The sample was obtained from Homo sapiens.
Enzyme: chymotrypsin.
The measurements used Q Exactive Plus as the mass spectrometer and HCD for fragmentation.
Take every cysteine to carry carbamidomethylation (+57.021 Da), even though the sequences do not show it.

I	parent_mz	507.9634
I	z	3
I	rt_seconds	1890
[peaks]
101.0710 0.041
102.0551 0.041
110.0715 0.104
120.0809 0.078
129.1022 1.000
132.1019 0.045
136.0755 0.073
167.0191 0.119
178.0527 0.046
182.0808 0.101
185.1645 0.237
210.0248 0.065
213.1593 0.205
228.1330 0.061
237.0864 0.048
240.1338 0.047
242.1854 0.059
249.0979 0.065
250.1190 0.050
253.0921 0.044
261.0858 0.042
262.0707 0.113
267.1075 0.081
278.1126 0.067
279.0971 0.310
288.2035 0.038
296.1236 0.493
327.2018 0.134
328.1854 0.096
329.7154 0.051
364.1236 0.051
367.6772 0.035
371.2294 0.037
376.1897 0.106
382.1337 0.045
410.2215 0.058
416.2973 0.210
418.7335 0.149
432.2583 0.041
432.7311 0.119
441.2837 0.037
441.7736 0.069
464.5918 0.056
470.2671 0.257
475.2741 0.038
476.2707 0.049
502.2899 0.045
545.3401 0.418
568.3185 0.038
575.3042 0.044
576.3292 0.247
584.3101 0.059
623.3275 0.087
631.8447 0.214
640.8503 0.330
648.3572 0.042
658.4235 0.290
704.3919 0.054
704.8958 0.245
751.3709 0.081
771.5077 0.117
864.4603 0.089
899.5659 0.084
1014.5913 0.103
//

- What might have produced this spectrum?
  1. LKEHDQLIEKRL (prob. 99%)

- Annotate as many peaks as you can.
  Q immonium 101.0710
E immonium 102.0551
H immonium 110.0715
y_1+ 132.1019
b_2+ 242.1854
EH-H2O internal 249.0979
HD internal 253.0921
EH internal 267.1075
y_2+ 288.2035
y_5++ 329.7154
EHD-H2O internal 364.1236
b_6-NH3++ 367.6772
b_3+ 371.2294
b_6++ 376.1897
EHD internal 382.1337
y_3+ 416.2973
b_7++ 432.7311
y_7-H2O++ 441.2837
y_7-NH3++ 441.7736
y_11+++ 470.2671
p-NH3+++ 502.2899
y_4+ 545.3401
y_9++ 576.3292
y_10-H2O++ 631.8447
y_10++ 640.8503
y_5+ 658.4235
y_11++ 704.8958
b_6+ 751.3709
y_6+ 771.5077
b_7+ 864.4603
y_7+ 899.5659
y_8+ 1014.5913